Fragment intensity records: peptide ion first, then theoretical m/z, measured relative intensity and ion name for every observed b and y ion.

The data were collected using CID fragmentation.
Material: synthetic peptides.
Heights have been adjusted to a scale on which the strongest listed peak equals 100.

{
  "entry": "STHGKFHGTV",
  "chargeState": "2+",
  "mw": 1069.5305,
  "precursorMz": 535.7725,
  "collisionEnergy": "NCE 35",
  "mass": [189.087, 219.134, 276.155, 326.146, 383.167, 398.198, 413.214, 426.709, 441.733, 477.233, 492.257, 511.262, 560.283, 658.331, 688.378, 745.399, 795.390, 852.411, 882.458],
  "relInt": [1, 3, 3, 7, 10, 10, 6, 13, 100, 42, 9, 8, 4, 4, 2, 31, 12, 2, 4],
  "annotation": ["b(2)", "y(2)", "y(3)", "b(3)", "b(4)", "b(7)++", "y(4)", "b(8)++", "y(8)++", "b(9)++", "y(9)++", "b(5)", "y(5)", "b(6)", "y(6)", "y(7)", "b(7)", "b(8)", "y(8)"]
}

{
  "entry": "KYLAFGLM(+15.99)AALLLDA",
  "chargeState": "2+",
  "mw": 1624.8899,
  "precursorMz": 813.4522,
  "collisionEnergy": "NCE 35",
  "mass": [292.166, 318.166, 397.234, 405.250, 431.250, 476.287, 506.270, 541.789, 544.334, 598.331, 615.371, 623.355, 654.873, 680.377, 686.408, 711.415, 768.928, 793.461, 833.444, 940.496, 946.528, 1003.549, 1011.533, 1082.570, 1150.618, 1195.654, 1221.655, 1308.738, 1334.739, 1421.823],
  "relInt": [1, 8, 1, 6, 9, 15, 1, 2, 5, 23, 3, 22, 66, 8, 10, 49, 100, 13, 7, 9, 7, 5, 8, 19, 9, 34, 5, 30, 2, 2],
  "annotation": ["b(2)", "y(3)", "b(7)++", "b(3)", "y(4)", "b(4)", "b(9)++", "b(10)++", "y(5)", "b(11)++", "y(6)", "b(5)", "b(12)++", "b(6)", "y(7)", "b(13)++", "b(14)++", "b(7)", "y(8)", "b(8)", "y(9)", "y(10)", "b(9)", "b(10)", "y(11)", "b(11)", "y(12)", "b(12)", "y(13)", "b(13)"]
}

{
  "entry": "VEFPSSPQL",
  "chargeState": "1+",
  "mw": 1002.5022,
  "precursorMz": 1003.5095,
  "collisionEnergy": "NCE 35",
  "mass": [357.213, 376.187, 444.245, 473.239, 531.277, 560.271, 628.330, 647.304, 744.356, 775.398, 872.415, 904.441],
  "relInt": [35, 1, 8, 2, 1, 1, 90, 43, 2, 100, 19, 1],
  "annotation": ["y(3)", "b(3)", "y(4)", "b(4)", "y(5)", "b(5)", "y(6)", "b(6)", "b(7)", "y(7)", "b(8)", "y(8)"]
}

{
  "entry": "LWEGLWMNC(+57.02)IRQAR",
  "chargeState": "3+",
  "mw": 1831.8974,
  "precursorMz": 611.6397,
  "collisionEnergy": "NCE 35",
  "mass": [175.119, 246.156, 265.662, 300.171, 322.204, 374.215, 402.219, 429.213, 459.240, 486.235, 524.761, 530.316, 599.319, 617.800, 643.400, 674.342, 702.853, 730.352, 767.374, 785.398, 794.382, 803.430, 829.900, 860.414, 916.439, 917.473, 1030.481, 1048.514, 1190.512],
  "relInt": [1, 1, 1, 18, 1, 1, 1, 5, 3, 1, 10, 1, 6, 1, 1, 4, 36, 1, 100, 2, 1, 1, 1, 10, 1, 2, 1, 1, 1],
  "annotation": ["y(1)", "y(2)", "y(4)++", "b(2)", "y(5)++", "y(3)", "y(6)++", "b(3)", "y(7)++", "b(4)", "y(8)++", "y(4)", "b(5)", "y(9)++", "y(5)", "y(10)++", "y(11)++", "b(11)++", "y(12)++", "b(6)", "b(12)++", "y(6)", "b(13)++", "y(13)++", "b(7)", "y(7)", "b(8)", "y(8)", "b(9)"]
}

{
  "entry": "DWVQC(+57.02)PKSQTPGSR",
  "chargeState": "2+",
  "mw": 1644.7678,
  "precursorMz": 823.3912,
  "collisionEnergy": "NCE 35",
  "mass": [262.151, 302.114, 319.172, 366.685, 401.182, 416.225, 430.733, 479.259, 501.229, 517.273, 529.241, 559.275, 565.258, 623.304, 645.331, 664.309, 672.838, 689.271, 692.819, 732.363, 736.335, 765.878, 786.324, 860.458, 914.419, 957.511, 1001.451, 1117.542, 1129.510, 1230.557, 1245.600, 1327.610, 1344.669, 1384.631, 1471.663],
  "relInt": [1, 14, 1, 1, 7, 20, 2, 3, 1, 10, 4, 10, 1, 13, 6, 3, 24, 11, 2, 28, 1, 100, 1, 4, 2, 83, 3, 40, 5, 9, 17, 1, 3, 1, 2],
  "annotation": ["y(2)", "b(2)", "y(3)", "y(7)++", "b(3)", "y(4)", "y(8)++", "y(9)++", "b(8)++", "y(5)", "b(4)", "y(10)++", "b(9)++", "y(11)++", "y(6)", "b(11)++", "y(12)++", "b(5)", "b(12)++", "y(7)", "b(13)++", "y(13)++", "b(6)", "y(8)", "b(7)", "y(9)", "b(8)", "y(10)", "b(9)", "b(10)", "y(11)", "b(11)", "y(12)", "b(12)", "b(13)"]
}

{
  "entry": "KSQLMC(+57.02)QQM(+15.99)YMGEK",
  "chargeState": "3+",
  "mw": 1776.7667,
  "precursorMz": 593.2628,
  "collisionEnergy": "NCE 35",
  "mass": [167.092, 216.134, 229.142, 232.612, 276.155, 294.662, 314.144, 333.177, 344.193, 374.678, 387.662, 451.691, 457.277, 464.217, 502.736, 515.720, 576.254, 588.317, 595.736, 627.281, 657.786, 661.256, 717.798, 723.306, 748.348, 751.817, 774.316, 781.827, 816.338, 825.343, 876.407, 902.375, 1004.465, 1030.433, 1151.501, 1190.464, 1314.564, 1321.504, 1434.588],
  "relInt": [1, 8, 2, 2, 9, 6, 5, 57, 16, 8, 12, 25, 56, 42, 32, 33, 100, 6, 1, 100, 14, 91, 47, 23, 38, 8, 95, 17, 61, 10, 24, 46, 7, 15, 1, 1, 1, 1, 1],
  "annotation": ["y(3)++", "b(2)", "b(4)++", "y(4)++", "y(2)", "b(5)++", "y(5)++", "y(3)", "b(3)", "b(6)++", "y(6)++", "y(7)++", "b(4)", "y(4)", "b(8)++", "y(8)++", "b(9)++", "b(5)", "y(9)++", "y(5)", "b(10)++", "y(10)++", "y(11)++", "b(11)++", "b(6)", "b(12)++", "y(6)", "y(12)++", "b(13)++", "y(13)++", "b(7)", "y(7)", "b(8)", "y(8)", "b(9)", "y(9)", "b(10)", "y(10)", "y(11)"]
}

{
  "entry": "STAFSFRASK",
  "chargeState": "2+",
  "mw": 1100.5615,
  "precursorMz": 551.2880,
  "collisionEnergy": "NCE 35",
  "mass": [189.087, 234.145, 260.124, 305.182, 348.195, 399.201, 407.193, 421.730, 434.719, 457.248, 461.283, 478.235, 494.225, 507.772, 608.352, 641.293, 695.383, 797.394, 842.452, 868.431, 913.489, 955.463, 1014.537],
  "relInt": [7, 6, 11, 6, 2, 1, 5, 30, 1, 73, 9, 1, 7, 18, 34, 1, 100, 10, 57, 12, 42, 25, 1],
  "annotation": ["b(2)", "y(2)", "b(3)", "y(3)", "y(6)++", "b(7)++", "b(4)", "y(7)++", "b(8)++", "y(8)++", "y(4)", "b(9)++", "b(5)", "y(9)++", "y(5)", "b(6)", "y(6)", "b(7)", "y(7)", "b(8)", "y(8)", "b(9)", "y(9)"]
}

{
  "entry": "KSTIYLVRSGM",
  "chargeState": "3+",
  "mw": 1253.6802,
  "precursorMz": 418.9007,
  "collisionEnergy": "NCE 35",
  "mass": [150.058, 159.095, 207.080, 216.134, 275.144, 294.112, 297.168, 317.182, 331.686, 353.710, 403.245, 413.218, 430.266, 450.213, 481.295, 520.284, 524.811, 549.281, 553.322, 563.800, 593.329, 662.365, 706.413, 805.482, 825.429, 1039.560],
  "relInt": [10, 1, 2, 2, 20, 10, 14, 5, 36, 50, 100, 16, 26, 28, 32, 6, 8, 72, 62, 14, 50, 21, 17, 1, 1, 1],
  "annotation": ["y(1)", "b(3)++", "y(2)", "b(2)", "y(5)++", "y(3)", "b(5)++", "b(3)", "y(6)++", "b(6)++", "b(7)++", "y(7)++", "b(4)", "y(4)", "b(8)++", "y(9)++", "b(9)++", "y(5)", "b(10)++", "y(10)++", "b(5)", "y(6)", "b(6)", "b(7)", "y(7)", "y(9)"]
}